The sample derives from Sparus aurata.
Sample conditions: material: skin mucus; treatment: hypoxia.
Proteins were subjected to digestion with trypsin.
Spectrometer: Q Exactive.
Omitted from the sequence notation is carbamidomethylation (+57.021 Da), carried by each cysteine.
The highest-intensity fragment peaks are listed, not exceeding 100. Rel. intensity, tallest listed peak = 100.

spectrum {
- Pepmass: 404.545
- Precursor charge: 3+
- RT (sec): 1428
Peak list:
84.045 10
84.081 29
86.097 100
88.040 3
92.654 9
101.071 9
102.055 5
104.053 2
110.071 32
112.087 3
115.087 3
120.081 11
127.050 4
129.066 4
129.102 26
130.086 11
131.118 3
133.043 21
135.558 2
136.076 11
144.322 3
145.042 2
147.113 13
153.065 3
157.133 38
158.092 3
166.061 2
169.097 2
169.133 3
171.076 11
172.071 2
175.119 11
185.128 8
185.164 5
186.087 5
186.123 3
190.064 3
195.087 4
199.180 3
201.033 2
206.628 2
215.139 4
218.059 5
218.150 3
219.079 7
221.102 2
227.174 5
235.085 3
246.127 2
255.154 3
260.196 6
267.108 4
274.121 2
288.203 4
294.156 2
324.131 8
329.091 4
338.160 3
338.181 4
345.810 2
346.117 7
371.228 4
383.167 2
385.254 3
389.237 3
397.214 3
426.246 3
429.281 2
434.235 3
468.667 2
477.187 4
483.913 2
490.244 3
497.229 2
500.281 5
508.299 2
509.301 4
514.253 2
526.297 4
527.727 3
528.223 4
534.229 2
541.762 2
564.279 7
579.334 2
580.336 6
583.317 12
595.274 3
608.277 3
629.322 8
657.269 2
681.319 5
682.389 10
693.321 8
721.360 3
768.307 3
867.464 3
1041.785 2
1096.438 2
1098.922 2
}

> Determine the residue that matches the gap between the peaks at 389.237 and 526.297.
The gap amounts to 137.060; the matching residue is histidine (H) at residue mass 137.059.

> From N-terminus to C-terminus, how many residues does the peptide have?
Residue count: 11.

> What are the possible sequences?
ALCGQVGHEIK
Estimated confidence: 99%

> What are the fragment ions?
84.045 (E-H2O immonium) | 84.081 (K-NH3 immonium) | 86.097 (L/I immonium) | 101.071 (Q immonium) | 102.055 (E immonium) | 110.071 (H immonium) | 129.102 (y1-H2O+) | 130.086 (y1-NH3+) | 133.043 (C(cam) immonium) | 147.113 (y1+) | 157.133 (a2+) | 185.128 (b2+) | 260.196 (y2+) | 294.156 (internal VGH) | 324.131 (internal GHE) | 346.117 (internal CGQ) | 371.228 (y3-H2O+) | 389.237 (y3+) | 397.214 (y7-NH3++) | 434.235 (y8++) | 514.253 (y9++) | 526.297 (y4+) | 583.317 (y5+) | 682.389 (y6+) | 867.464 (y8+)